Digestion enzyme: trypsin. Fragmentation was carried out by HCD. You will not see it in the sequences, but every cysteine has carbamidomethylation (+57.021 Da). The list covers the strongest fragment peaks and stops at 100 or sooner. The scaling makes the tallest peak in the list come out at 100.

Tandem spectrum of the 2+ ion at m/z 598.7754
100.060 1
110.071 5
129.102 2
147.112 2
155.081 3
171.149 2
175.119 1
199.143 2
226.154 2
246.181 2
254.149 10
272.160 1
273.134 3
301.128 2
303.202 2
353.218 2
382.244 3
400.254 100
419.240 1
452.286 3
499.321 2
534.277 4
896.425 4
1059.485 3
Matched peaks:
m/z 110.071: Imm-H
m/z 896.425: y7
m/z 1059.485: y8
m/z 273.134: a2
m/z 301.128: b2
m/z 419.240: y3
m/z 175.119: y1
Best candidate: HYYAQDFPR [0.90]
Modified residues: none
Formula: C56H73N15O15
Calculated mass: 1195.5411 Da
Error: -4.0 ppm
Explained intensity: 12%
Bond coverage: 4 of 8
Measured neutral mass: 1195.536 Da
Residues the ladder does not order: Y3-D6, F7-P8